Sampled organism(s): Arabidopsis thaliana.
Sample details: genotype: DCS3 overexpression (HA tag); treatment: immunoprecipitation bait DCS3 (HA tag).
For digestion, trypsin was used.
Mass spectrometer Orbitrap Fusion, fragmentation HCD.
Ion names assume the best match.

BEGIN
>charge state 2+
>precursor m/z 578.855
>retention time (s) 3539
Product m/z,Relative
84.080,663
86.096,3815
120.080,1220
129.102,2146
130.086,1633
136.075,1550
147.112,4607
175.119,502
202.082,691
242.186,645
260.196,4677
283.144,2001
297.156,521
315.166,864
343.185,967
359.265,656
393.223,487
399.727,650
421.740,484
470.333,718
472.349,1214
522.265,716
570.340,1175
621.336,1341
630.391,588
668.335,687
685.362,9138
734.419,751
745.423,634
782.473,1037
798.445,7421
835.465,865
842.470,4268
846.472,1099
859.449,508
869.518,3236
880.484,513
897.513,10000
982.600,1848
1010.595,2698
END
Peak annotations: 84.08 immonium K-NH3, 86.10 immonium L/I, 129.10 y1-H2O, 130.09 y1-NH3, 147.11 y1, 242.19 y2-H2O, 260.20 y2, 343.19 b6^2, 359.27 y3, 399.73 b7^2, 472.35 y4, 570.34 b5, 668.34 b6-NH3, 685.36 b6, 782.47 y7-H2O, 798.45 b7, 869.52 a8, 880.48 b8-NH3, 897.51 b8, 982.60 y9-H2O, 1010.60 b9
Possible sequences:
* RISVNDLVIK	very strong
Molecular formula: C51H93N15O15 | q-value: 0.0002 | Neutral mass: 1155.695 Da